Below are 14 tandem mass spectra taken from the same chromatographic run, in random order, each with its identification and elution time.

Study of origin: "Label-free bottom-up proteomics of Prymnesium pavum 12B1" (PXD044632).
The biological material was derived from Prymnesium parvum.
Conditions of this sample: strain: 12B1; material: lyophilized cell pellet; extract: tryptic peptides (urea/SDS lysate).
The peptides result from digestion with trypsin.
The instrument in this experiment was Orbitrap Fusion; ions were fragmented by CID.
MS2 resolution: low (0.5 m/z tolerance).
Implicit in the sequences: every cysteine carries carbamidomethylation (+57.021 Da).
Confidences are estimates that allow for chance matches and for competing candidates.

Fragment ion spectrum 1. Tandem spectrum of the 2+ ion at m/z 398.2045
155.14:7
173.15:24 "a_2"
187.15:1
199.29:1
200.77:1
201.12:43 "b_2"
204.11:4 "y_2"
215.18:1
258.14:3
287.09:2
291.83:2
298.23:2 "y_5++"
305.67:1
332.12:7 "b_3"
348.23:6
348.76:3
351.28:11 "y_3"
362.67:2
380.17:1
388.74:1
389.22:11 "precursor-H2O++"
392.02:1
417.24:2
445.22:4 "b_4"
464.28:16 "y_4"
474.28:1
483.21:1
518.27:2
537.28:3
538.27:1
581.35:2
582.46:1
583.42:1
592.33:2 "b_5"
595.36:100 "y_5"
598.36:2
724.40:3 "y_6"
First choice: AEMIFGK
Assignment confidence: 99%
Retention time: 52.6 min

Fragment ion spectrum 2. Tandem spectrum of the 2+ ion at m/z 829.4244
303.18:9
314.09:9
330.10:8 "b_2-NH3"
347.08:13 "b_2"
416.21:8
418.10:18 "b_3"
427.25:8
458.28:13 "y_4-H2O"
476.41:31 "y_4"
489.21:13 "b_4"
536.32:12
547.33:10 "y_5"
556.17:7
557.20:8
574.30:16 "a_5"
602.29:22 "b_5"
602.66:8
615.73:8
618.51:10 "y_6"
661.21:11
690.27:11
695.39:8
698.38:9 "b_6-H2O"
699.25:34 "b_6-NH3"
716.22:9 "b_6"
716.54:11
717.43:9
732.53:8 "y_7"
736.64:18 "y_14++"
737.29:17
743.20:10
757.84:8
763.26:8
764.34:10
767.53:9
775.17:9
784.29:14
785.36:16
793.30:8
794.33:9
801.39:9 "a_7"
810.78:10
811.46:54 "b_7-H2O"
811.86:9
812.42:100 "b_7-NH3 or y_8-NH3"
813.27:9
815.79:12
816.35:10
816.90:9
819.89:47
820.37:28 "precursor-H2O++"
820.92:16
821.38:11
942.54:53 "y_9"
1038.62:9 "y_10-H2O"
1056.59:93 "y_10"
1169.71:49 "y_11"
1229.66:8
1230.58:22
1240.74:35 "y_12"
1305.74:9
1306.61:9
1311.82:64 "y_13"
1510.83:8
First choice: WCAALNLPNAASLTR
Assignment confidence: 99%
Retention time: 96.7 min

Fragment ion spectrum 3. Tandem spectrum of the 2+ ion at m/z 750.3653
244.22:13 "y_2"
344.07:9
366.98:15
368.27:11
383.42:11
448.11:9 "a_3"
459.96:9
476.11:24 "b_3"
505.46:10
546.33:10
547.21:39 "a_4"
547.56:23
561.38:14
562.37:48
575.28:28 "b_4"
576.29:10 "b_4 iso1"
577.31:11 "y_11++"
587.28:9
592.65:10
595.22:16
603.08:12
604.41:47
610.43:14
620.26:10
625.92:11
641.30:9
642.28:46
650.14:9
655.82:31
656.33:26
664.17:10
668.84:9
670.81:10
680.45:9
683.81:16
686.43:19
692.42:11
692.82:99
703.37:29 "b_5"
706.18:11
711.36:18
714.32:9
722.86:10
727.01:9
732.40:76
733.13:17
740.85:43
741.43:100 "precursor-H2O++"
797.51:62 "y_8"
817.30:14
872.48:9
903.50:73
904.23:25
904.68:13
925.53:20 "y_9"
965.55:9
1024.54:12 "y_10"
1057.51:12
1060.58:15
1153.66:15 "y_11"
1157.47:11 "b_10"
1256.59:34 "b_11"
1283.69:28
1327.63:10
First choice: CWEVQPTGQAVPK
Assignment confidence: 99%
Retention time: 62.1 min

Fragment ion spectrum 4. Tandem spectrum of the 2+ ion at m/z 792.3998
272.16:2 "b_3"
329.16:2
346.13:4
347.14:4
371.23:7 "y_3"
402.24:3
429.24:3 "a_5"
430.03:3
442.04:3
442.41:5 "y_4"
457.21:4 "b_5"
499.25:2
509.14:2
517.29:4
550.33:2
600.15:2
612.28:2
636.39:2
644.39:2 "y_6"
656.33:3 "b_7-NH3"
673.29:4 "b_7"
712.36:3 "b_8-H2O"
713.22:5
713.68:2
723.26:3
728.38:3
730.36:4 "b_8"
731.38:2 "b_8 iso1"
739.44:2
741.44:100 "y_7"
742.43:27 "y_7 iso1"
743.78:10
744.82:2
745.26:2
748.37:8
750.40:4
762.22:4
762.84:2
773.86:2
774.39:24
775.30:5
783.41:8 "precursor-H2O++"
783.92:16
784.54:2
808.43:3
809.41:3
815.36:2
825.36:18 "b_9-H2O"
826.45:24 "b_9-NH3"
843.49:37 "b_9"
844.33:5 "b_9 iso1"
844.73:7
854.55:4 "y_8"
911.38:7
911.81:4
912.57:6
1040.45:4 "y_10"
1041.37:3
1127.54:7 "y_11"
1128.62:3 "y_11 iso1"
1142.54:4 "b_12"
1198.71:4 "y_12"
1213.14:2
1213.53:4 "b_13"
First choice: SALNASEGIPSDAPVR
Assignment confidence: 99%
Retention time: 63.8 min

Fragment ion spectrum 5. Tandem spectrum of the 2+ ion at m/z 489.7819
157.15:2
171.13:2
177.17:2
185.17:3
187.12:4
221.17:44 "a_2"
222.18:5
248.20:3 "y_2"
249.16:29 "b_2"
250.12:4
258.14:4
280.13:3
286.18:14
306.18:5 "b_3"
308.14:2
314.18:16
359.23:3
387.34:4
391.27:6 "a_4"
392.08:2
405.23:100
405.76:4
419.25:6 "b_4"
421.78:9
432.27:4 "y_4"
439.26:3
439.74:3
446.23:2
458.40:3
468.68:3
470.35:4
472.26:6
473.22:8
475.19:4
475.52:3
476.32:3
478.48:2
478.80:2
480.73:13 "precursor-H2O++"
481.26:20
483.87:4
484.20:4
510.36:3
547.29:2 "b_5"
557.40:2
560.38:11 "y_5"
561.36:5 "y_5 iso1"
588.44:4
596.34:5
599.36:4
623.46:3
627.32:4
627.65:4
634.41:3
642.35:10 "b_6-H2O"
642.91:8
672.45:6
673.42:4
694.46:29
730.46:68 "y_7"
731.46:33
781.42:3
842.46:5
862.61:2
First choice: TFGIQLATK
Assignment confidence: 99%
Retention time: 70.4 min

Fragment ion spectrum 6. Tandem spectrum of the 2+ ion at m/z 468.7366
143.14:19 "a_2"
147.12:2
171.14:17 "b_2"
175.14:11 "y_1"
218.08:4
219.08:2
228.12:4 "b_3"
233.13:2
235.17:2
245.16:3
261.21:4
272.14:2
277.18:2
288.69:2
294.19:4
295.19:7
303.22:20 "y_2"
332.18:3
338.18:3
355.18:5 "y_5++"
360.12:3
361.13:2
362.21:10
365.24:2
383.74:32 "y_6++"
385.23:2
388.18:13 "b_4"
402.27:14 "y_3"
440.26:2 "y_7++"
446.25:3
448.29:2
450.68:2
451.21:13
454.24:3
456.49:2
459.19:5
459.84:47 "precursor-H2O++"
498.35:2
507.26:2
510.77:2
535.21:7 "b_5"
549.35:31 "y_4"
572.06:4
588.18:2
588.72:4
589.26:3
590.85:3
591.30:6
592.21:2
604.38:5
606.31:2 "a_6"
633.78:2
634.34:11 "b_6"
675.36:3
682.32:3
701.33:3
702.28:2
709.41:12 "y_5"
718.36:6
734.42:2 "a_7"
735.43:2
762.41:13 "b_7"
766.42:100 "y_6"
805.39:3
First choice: GIGCFVQR
Assignment confidence: 99%
Retention time: 52.6 min

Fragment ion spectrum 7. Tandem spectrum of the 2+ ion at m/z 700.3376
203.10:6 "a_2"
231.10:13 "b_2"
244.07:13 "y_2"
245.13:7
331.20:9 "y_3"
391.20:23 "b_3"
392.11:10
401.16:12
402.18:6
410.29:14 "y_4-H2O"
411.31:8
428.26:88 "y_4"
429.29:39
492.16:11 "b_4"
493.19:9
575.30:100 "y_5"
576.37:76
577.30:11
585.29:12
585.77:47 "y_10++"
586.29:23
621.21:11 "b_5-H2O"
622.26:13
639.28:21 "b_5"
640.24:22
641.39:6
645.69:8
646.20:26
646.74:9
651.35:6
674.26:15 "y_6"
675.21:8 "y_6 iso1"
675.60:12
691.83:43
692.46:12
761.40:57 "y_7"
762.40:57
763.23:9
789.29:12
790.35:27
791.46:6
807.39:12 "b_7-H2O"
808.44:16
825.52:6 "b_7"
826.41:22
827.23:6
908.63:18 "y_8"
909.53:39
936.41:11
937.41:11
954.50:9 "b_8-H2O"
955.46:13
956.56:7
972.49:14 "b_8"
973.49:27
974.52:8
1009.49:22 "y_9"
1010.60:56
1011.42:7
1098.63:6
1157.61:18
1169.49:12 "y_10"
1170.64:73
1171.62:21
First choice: VMCTFSVFPSPK
Assignment confidence: 99%
Retention time: 89.1 min

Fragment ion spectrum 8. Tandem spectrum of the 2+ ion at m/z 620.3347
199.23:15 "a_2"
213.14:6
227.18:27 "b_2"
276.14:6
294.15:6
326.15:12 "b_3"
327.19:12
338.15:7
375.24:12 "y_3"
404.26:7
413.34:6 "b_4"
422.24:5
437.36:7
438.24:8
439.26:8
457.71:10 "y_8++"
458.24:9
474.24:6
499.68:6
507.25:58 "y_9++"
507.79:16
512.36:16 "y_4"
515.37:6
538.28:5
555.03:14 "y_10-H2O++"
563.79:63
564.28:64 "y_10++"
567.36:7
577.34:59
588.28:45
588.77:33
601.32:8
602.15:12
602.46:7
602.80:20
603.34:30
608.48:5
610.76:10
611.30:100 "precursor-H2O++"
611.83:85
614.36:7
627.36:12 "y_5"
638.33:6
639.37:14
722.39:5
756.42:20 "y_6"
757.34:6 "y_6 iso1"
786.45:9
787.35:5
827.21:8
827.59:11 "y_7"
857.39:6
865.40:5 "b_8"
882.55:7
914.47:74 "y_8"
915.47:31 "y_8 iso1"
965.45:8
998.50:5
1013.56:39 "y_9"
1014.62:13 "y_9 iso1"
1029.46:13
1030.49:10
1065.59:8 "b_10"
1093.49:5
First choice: LLVSAEDHSLR
Assignment confidence: 99%
Retention time: 47.2 min

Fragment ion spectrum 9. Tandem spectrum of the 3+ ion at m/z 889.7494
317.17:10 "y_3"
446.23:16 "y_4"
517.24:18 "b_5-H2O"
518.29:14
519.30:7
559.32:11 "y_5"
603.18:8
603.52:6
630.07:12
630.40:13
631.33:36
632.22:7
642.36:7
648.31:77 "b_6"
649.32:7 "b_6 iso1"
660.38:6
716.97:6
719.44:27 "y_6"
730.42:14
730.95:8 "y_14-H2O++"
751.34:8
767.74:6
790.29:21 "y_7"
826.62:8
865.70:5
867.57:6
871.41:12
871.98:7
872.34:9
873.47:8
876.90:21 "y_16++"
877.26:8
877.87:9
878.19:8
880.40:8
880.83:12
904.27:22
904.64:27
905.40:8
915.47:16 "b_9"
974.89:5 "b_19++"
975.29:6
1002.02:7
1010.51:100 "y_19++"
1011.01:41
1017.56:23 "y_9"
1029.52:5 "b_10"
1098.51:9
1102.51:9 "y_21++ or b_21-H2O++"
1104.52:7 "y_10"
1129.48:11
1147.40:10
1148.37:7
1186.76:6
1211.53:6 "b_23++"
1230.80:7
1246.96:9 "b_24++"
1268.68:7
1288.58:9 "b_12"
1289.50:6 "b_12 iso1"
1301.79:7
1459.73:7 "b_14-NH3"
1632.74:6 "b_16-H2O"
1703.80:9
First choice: ENGYAIPAVNCVTSSSINACLEAAR
Assignment confidence: 99%
Retention time: 102.4 min

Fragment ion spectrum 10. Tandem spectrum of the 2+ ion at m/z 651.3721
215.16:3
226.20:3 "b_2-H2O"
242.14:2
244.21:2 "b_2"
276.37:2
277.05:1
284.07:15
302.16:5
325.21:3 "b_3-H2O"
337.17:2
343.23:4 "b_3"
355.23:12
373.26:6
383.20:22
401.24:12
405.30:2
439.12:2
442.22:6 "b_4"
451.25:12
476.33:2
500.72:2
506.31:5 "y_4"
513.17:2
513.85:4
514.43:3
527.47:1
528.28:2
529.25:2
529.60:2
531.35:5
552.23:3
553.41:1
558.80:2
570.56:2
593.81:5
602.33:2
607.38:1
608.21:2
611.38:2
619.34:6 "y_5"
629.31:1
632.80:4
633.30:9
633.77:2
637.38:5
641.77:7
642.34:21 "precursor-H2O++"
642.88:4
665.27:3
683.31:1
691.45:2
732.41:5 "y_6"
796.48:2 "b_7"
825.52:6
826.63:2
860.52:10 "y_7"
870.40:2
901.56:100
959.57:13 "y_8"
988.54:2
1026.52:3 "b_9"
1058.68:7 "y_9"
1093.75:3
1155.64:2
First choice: DKVVQLLTETR
Assignment confidence: 99%
Retention time: 68.1 min

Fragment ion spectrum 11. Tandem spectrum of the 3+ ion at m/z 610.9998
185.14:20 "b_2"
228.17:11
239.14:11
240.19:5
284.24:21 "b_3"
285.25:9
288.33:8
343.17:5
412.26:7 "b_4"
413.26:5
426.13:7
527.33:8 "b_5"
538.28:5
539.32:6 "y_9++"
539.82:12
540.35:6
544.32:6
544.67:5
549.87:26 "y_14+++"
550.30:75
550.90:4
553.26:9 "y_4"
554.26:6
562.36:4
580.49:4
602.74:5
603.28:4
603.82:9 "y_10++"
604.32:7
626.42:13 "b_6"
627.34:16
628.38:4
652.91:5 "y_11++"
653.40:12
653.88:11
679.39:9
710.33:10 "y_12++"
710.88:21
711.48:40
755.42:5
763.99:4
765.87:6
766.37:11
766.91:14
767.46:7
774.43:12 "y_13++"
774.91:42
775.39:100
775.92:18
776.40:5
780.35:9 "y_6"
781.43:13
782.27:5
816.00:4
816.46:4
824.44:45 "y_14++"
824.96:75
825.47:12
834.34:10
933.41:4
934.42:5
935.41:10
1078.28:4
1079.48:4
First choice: ALVQDVKPTVNINYEK
Assignment confidence: 99%
Retention time: 68.1 min

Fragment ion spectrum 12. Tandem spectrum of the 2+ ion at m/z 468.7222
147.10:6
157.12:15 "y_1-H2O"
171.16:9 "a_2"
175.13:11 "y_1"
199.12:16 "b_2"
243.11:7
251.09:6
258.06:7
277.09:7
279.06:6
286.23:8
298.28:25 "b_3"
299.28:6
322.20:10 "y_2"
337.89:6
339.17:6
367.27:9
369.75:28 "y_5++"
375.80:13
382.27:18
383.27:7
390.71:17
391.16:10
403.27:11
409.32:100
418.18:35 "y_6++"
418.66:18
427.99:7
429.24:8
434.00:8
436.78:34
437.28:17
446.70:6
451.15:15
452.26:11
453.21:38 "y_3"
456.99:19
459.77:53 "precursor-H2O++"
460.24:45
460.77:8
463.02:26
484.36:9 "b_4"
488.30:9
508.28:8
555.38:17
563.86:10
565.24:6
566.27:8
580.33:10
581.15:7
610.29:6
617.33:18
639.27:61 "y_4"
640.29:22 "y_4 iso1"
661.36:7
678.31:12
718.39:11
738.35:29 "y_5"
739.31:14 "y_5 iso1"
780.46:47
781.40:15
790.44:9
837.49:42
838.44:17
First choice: TPVWMM(+15.99)R
Assignment confidence: 90%
Other contenders: TPVWM(+15.99)MR, 10%
Retention time: 58.0 min

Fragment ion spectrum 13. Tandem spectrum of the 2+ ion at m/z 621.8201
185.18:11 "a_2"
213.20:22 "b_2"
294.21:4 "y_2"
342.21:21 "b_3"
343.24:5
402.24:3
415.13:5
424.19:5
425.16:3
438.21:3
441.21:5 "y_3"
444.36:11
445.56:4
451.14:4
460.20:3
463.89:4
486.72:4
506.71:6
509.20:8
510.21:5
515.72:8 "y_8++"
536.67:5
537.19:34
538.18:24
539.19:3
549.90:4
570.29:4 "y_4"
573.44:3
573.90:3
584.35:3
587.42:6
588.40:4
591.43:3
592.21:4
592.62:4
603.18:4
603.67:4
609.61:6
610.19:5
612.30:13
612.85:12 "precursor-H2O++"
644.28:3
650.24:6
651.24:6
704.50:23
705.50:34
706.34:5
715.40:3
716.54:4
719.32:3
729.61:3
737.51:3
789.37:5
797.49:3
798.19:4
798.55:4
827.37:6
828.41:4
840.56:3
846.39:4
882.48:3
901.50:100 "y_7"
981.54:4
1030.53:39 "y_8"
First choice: VLEPSFEFFK
Assignment confidence: 98%
Retention time: 103.6 min

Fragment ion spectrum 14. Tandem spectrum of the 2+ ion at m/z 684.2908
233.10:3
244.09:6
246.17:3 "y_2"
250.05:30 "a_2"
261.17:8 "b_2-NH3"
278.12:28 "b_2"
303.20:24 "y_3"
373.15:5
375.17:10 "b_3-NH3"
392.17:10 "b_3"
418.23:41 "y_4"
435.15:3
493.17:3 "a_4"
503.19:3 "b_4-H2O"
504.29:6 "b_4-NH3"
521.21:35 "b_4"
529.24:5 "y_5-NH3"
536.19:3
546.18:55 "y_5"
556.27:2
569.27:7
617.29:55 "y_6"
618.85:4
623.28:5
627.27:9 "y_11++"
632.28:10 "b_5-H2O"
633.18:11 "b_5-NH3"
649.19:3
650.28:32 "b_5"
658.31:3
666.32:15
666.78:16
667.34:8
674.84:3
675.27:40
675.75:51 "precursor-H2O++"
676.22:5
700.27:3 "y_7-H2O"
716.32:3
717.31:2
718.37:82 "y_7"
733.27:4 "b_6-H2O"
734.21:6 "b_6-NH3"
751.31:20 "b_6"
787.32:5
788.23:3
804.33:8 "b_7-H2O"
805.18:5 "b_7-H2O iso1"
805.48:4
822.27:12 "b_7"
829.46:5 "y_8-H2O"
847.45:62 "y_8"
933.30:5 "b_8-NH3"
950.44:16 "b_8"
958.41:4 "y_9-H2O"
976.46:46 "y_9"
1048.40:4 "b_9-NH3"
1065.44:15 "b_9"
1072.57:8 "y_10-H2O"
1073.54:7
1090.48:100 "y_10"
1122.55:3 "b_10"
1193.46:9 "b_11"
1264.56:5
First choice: NYNEETAQDGAR
Assignment confidence: 99%
Retention time: 22.9 min